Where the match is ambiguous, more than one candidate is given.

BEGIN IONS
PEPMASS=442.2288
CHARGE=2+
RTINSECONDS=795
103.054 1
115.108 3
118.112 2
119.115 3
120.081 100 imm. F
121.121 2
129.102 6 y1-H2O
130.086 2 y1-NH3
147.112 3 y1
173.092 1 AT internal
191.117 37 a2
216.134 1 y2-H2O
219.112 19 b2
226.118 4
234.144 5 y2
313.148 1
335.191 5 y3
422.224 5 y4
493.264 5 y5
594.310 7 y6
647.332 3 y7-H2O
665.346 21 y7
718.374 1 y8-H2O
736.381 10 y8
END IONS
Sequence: FAATASTSK
Reliability: 99%
Could also be: none in contention
PTMs: none
Calculated monoisotopic mass: 882.4447 Da
Precursor error: -1.9 ppm
Intensity explained: 94%
Order not fixed by the main ion series: none

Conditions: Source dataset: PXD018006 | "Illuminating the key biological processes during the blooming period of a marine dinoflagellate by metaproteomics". The sample comes from Prorocentrum donghaiense. Sample conditions: material: cells (field phytoplankton); setting: coastal sea, dinoflagellate bloom area; extract: tryptic peptides, high-pH reversed-phase fraction. The digest was prepared with trypsin. The fragmentation method was HCD, and the measurements were made on Q Exactive HF.